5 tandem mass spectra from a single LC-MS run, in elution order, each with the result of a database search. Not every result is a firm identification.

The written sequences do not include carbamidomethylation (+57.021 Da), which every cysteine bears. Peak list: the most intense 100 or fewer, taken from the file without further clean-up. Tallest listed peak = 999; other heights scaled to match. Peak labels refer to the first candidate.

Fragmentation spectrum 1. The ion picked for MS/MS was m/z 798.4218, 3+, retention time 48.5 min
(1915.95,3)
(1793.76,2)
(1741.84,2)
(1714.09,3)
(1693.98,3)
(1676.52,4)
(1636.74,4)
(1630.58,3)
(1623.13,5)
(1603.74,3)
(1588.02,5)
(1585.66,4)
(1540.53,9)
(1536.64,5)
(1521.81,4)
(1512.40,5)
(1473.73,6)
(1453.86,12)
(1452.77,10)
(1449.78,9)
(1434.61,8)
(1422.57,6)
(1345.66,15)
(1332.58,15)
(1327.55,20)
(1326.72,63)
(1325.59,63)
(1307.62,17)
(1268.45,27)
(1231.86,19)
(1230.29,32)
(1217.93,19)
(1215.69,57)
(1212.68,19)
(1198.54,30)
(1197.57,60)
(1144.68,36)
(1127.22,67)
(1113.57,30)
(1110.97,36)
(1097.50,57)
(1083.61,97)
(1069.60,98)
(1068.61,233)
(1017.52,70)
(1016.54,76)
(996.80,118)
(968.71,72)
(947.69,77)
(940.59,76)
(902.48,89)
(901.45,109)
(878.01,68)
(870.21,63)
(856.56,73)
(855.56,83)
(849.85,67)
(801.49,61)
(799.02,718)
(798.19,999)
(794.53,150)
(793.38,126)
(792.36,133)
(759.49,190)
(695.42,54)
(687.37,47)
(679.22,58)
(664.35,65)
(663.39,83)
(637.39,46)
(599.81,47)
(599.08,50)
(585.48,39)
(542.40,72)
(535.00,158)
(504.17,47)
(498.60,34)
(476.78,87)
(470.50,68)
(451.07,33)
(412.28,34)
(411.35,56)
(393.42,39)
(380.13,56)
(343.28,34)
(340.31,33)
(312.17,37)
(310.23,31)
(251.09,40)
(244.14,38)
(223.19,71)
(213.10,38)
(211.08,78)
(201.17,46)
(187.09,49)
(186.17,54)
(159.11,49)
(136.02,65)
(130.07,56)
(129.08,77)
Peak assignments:
y2 +YK	310.23
y9(2+)	498.60
y11 +SD	1197.57
y12 +A	1268.45
y13 +G	1325.59
y13(2+)	663.39
y14 +P	1422.57
y19(2+)	968.71
b2 +EA	201.17
b6(2+)	343.28
b21(3+)	695.42
y1-H2O	129.08
y13-H2O	1307.62
b3-NH3	312.17
Imm-Y	136.02
y11 iso1	1198.54
y13 iso1	1326.72
Proposed sequence: EAKKEVTLAPGASDSVTMPVAYK via the M+1 peak (almost certain, 98%)
Calculated monoisotopic mass: 2391.2356 Da; Cleavages seen: 9 of 22; Residues whose order the peaks leave open: E1-A2, E5-V6, T7-A9, S13-D14, S15-A21, Y22-K23

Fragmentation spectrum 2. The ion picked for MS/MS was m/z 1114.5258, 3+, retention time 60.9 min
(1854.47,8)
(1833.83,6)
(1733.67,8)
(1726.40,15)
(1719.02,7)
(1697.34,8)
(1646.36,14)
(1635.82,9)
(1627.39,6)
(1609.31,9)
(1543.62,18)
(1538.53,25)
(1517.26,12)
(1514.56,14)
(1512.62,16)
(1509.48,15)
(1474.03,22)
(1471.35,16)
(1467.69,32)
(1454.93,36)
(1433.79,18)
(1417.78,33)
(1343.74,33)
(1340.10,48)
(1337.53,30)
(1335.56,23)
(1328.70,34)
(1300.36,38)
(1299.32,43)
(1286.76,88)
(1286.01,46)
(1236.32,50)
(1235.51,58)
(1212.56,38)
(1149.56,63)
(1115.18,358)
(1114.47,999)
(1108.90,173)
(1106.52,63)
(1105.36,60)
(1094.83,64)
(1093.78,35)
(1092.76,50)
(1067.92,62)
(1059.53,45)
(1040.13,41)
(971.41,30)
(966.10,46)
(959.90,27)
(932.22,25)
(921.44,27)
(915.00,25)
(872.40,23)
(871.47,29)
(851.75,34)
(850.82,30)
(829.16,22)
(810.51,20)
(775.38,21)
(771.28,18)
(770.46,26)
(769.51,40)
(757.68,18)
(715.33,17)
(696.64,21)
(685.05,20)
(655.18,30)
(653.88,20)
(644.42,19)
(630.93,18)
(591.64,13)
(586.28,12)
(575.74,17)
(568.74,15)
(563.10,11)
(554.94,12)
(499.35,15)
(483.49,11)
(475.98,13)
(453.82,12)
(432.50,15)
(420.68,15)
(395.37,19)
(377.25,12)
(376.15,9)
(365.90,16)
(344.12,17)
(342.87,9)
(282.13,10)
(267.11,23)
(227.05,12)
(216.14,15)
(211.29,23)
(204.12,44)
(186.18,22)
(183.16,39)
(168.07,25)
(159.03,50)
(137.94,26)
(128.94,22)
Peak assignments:
y4	499.35
y8	971.41
y20(2+)	1094.83
y23(2+) +PQG	1235.51
y24(2+) +T	1286.01
y25(2+) +D	1343.74
y27(2+) +IF	1474.03
b2 +HE	267.11
b5 +QIF	655.18
b7 +DT	871.47
b3-H2O	377.25
Proposed sequence: HEQIFDTPQGPNFNGPHGPGNQNFPNPINR via the M+1 peak (less likely, 25%) or other (more likely than not, 75%)

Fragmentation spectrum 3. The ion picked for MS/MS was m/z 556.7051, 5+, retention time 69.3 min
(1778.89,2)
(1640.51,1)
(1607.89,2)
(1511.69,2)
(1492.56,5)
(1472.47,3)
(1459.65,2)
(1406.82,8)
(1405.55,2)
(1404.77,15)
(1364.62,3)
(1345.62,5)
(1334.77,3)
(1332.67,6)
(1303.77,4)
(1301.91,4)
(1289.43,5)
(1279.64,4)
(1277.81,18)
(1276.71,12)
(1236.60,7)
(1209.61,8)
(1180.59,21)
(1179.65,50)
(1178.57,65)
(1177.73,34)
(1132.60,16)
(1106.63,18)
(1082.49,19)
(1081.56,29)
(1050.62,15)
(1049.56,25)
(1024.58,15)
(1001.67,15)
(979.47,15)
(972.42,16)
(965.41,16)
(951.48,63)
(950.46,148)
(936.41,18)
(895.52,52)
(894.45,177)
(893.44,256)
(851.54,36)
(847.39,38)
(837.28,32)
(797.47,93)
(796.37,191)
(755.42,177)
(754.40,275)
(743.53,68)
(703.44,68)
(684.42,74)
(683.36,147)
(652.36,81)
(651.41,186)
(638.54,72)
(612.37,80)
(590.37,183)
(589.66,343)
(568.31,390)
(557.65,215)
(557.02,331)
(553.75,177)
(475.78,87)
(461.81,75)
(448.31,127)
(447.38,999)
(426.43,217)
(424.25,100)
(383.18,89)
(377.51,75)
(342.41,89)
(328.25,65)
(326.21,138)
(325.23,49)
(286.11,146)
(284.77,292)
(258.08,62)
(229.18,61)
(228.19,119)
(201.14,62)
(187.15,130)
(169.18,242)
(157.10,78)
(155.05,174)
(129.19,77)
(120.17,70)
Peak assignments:
y5	568.31
y5(2+)	284.77
y7 +PM	796.37
y8 +P	893.44
y8(2+)	447.38
y10 +GM	1081.56
y11 +P	1178.57
b7	612.37
b8 +A	683.36
b8(2+)	342.41
b9 +A	754.40
b10 +P	851.54
b10(2+)	426.43
b11 +V	950.46
b11(2+)	475.78
b12 +V	1049.56
b13 +G	1106.63
b13(2+)	553.75
b14 +A	1177.73
b14(2+)	589.66
b15 +V	1276.71
b16 +Q	1404.77
y1-H2O	157.10
y3-H2O	325.23
y3-NH3	326.21
b8 iso1	684.42
y7 iso1	797.47
y8 iso1	894.45
b11 iso1	951.48
b12 iso1	1050.62
y10 iso1	1082.49
y11 iso1	1179.65
Proposed sequence: KAVQGGAAAPVVGAVQPVPGMPPMPQAPR via the M+1 peak (almost certain, 98%)
Calculated monoisotopic mass: 2777.4833 Da; Cleavages seen: 15 of 28; Residues whose order the peaks leave open: K1-A7, P17-V18, G20-M21, P23-M24, P25-R29

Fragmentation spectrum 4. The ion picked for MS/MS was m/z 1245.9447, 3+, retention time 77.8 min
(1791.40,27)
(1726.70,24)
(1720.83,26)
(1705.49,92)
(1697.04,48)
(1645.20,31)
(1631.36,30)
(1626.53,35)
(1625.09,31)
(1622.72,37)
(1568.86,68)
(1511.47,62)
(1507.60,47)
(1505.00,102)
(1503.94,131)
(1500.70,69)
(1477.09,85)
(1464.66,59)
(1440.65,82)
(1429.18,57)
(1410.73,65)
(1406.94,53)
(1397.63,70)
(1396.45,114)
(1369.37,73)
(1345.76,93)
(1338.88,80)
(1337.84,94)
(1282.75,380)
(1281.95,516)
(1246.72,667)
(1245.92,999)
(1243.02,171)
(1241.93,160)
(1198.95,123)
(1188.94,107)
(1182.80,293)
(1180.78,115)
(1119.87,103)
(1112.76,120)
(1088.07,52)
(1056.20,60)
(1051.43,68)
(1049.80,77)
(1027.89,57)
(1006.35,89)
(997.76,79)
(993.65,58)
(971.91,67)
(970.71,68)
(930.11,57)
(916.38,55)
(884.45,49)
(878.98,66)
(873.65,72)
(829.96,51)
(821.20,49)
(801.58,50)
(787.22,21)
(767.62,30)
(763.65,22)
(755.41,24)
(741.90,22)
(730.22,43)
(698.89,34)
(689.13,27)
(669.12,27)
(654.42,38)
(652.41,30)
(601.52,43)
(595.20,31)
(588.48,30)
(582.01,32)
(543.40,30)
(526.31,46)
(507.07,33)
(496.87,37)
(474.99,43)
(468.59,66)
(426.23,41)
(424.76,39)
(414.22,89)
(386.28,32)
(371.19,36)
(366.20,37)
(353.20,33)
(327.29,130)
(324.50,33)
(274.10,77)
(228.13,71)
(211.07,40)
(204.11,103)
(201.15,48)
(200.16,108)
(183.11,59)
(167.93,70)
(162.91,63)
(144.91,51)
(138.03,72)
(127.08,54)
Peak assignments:
y8	1051.43
y8(2+)	526.31
y12(2+)	755.41
y14(2+) +EE	884.45
y16(2+) +Q[Deamidated]D	1006.35
y17(2+) +V	1056.20
y18(2+) +Q	1119.87
y21(2+) +PQV	1281.95
y26(2+)	1568.86
y28(2+) +SW	1705.49
b2 +NL	228.13
b3 +V	327.29
b4 +S	414.22
b18(2+)	1049.80
b2-NH3	211.07
a2	200.16
a4	386.28
y23(2+) or y11	1396.45
Proposed sequence: NLVSWESQTQPQVQVQ[Deamidated]DEEITEDDLRLIHER (about even, 50%) or NLVSWESQTQPQVQ[Deamidated]VQDEEITEDDLRLIHER (less likely, 10%) or NLVSWESQ[Deamidated]TQPQVQVQDEEITEDDLRLIHER (less likely, 10%) or NLVSWESQTQPQ[Deamidated]VQVQDEEITEDDLRLIHER (less likely, 5%) or other (less likely, 25%)

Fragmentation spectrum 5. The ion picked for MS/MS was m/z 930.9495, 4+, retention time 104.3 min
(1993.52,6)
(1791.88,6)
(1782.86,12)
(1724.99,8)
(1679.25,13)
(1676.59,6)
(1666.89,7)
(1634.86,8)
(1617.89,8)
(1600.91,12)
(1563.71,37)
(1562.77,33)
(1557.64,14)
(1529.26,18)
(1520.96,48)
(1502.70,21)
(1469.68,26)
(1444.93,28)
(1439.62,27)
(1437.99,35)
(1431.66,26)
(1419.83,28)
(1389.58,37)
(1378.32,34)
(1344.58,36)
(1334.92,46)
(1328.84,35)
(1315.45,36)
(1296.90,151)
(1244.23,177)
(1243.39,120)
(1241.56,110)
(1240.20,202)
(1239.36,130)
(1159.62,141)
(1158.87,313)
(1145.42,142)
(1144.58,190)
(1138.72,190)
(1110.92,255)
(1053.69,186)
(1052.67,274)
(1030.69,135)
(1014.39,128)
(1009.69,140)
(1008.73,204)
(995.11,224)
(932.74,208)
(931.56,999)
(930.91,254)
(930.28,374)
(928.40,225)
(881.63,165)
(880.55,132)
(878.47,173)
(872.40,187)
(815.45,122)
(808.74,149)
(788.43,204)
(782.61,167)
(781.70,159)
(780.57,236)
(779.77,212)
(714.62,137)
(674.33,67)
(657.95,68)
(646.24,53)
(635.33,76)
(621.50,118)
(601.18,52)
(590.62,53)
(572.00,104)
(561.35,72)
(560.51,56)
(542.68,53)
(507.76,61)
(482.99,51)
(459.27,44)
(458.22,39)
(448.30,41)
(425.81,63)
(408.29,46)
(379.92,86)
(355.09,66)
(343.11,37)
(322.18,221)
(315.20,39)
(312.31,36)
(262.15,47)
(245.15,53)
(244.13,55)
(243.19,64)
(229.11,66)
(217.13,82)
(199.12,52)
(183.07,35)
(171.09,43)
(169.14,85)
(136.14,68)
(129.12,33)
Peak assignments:
y2 +FR	322.18
y5 +TPD	635.33
y13	1562.77
y18(2+)	995.11
y19(2+) +D	1052.67
y22(2+) +FNL	1239.36
b3 +FHY	448.30
b4 +L	561.35
b5 +L	674.33
b6 +N	788.43
b8 +PE	1014.39
b8(2+)	507.76
b9(2+) +Q	572.00
b10 +V	1241.56
b10(2+)	621.50
b12 +FN	1502.70
b13(2+) +L	808.74
Imm-Y	136.14
y13 iso1	1563.71
Proposed sequence: FHYLLNPEQVFNLDNGGPTPGLNFFHDTPDFR via the M+2 peak (more likely than not, 80%) or FHYLLNPEQVFNLDN[Deamidated]GGPTPGLNFFHDTPDFR via the M+1 peak (less likely, 5%) or other (less likely, 15%)

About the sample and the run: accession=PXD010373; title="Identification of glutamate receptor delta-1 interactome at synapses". The analysed material came from Mus musculus. The study maps proteins that bind the glutamate receptor delta-1 (GluD1) at developing synapses, to explain how it organises inhibitory synapses. GluD1 was immunoprecipitated from synaptic membrane fractions of postnatal day 15 mouse brains in three independent replicates, each compared with a control pull-down using total rabbit IgG. Conditions of this sample: strain: Swiss; material: brain synaptic membrane fraction; time: postnatal day 15; extract: immunoprecipitation, on-bead tryptic digest. Protease for the digest: trypsin. Fragment spectra were generated by HCD and measured on Orbitrap Fusion Lumos. Fragments were measured at unit resolution, so match them within 0.5 m/z.